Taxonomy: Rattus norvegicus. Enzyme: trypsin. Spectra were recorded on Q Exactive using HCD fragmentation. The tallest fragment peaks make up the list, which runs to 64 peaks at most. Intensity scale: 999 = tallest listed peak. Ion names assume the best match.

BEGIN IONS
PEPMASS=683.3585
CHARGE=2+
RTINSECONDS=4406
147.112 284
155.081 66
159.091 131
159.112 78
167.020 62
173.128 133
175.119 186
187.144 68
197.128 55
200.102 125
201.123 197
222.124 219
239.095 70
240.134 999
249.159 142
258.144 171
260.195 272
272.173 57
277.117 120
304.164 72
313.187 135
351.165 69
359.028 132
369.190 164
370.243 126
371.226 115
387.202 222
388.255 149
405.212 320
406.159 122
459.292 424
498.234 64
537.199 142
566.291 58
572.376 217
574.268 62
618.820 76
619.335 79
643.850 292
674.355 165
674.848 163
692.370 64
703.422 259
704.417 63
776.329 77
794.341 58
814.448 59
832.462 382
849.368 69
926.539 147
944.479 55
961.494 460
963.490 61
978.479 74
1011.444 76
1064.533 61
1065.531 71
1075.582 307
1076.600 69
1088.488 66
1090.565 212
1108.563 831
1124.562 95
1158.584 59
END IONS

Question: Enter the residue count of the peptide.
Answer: Number of residues: 11.

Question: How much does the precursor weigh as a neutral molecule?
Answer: Computed: 1364.702 Da. Method: (m/z − 1.00728) × 2.

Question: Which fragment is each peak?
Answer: y1 +K (147.112), y2 +I (260.195), y3 +Q (388.255), y4 +A (459.292), y5 +I (572.376), y6 +M (703.422), y7 +E (832.462), y8 +E (961.494), y9 +F (1108.563), b2 +EK (258.144), b3 +F (405.212), b6 +EEM (794.341), b8 +IA (978.479), y3-H2O (370.243), y3-NH3 (371.226), y7-H2O (814.448), y8-NH3 (944.479), y9-H2O (1090.565), b2-H2O (240.134), b3-H2O (387.202), b6-H2O (776.329), b9-H2O (1088.488), p-H2O++ (674.355), p-NH3++ (674.848), internal AQ (200.102), internal FE (277.117), internal IAQ (313.187), internal FEE (406.159), internal FEEM (537.199)

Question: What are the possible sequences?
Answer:
1. EKFEEMIAQIK (0.99)

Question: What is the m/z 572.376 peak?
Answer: m/z 572.376, ion y5, the last 5 residues (IAQIK), charge 1+.

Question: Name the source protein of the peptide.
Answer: T-complex protein 1 subunit epsilon (Cct5, Q68FQ0), residues 283 to 293.